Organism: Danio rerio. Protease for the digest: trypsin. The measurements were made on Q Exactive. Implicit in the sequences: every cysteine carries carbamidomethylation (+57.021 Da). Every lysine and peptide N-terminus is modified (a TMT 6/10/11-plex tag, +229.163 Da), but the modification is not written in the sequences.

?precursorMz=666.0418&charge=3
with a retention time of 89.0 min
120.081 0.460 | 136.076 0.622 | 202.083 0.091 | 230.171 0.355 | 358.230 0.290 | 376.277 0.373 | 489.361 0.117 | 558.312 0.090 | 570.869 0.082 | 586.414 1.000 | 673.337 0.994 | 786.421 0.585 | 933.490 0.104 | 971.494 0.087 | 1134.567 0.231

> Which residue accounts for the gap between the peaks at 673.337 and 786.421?
It works out to 113.084, which fits leucine or isoleucine (L/I) (residue mass 113.084).

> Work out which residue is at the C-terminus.
The residue is lysine (K).

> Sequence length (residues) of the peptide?
Its length is 13 residues.

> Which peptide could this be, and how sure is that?
1. QAEDLFSNYIPLK (confidence 0.99)

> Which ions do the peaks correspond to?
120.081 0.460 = immonium F | 136.076 0.622 = immonium Y | 202.083 0.091 = internal-SN | 230.171 0.355 = whole tag | 358.230 0.290 = b1 | 376.277 0.373 = y1 | 489.361 0.117 = y2 | 558.312 0.090 = b3 | 570.869 0.082 = n/a | 586.414 1.000 = y3 | 673.337 0.994 = b4 | 786.421 0.585 = b5 | 933.490 0.104 = b6 | 971.494 0.087 = n/a | 1134.567 0.231 = b8

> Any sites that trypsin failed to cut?
It has none.

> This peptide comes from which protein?
Proteasome activator complex subunit 2 (psme2, Q9PUC4), residues 27 to 39.